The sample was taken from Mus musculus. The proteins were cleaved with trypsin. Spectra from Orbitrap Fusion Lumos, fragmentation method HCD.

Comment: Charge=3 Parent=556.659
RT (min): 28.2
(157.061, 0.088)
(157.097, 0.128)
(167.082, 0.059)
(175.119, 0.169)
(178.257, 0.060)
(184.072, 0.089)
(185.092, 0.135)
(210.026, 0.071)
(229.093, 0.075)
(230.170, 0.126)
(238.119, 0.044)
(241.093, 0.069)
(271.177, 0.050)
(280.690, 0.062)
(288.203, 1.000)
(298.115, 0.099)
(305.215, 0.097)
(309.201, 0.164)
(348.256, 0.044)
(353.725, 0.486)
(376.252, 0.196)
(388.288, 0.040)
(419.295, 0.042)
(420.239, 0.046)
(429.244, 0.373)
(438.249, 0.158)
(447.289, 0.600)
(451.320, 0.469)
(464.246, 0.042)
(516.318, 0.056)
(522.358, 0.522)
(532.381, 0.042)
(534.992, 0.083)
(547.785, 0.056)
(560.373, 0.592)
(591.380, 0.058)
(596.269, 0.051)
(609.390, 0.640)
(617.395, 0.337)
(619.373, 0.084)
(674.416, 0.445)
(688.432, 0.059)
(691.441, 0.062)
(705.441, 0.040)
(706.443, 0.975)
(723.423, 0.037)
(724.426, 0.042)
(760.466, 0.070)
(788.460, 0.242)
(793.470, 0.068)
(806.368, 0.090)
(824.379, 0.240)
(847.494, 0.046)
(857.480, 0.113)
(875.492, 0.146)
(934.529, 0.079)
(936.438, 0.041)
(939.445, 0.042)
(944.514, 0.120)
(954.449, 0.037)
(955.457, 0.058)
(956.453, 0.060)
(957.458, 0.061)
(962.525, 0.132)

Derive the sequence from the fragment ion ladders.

Precursor m/z = 556.659, charge = 3+, neutral mass = 1666.955 Da.

y-ion series, C-terminus onward, starting at 19.018 (water plus a proton):
y1 451.320: +432.302 = K(+304.21)
y2 522.358: +71.038 = A
y3 609.390: +87.032 = S
y4 706.443: +97.053 = P
y5 793.470: +87.027 = S
Remaining mass between the last y ion and MH+: 874.49 = a gap that this step does not resolve

Reading the b ions from the N-terminus, with a proton (1.007) as the start:
b1 376.252: +375.245 = A with the terminal +304.21
b2 447.289: +71.037 = A
b3 560.373: +113.084 = L/I
b4 617.395: +57.022 = G
b5 674.416: +57.021 = G
b6 788.460: +114.044 = N
b7 875.492: +87.032 = S
b8 962.525: +87.033 = S

The sequence assigned to this spectrum is (tmtpro)-AALGGNSSPSAK(tmtpro), and its computed mass is 1666.950 Da. These steps cannot tell L from I.

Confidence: 99%
Interpreted peaks: 706.443 is y4 | 609.390 is y3 | 447.289 is b2 | 560.373 is b3 | 522.358 is y2 | 353.725 is y4++ | 451.320 is y1 | 674.416 is b5 | 617.395 is b4 | 788.460 is b6 | 376.252 is b1 | 875.492 is b7 | 185.092 is int(SP) | 962.525 is b8 | 157.097 is int(SP-CO) | 944.514 is b8-H2O | 857.480 is b7-H2O | 305.215 is intact tag | 934.529 is a8 | 229.093 is int(GGN) | 760.466 is a6 | 793.470 is y5 | 167.082 is int(SP-H2O) | 688.432 is y4-H2O | 591.380 is y3-H2O | 847.494 is a7 | 348.256 is a1 | 532.381 is a3 | 419.295 is a2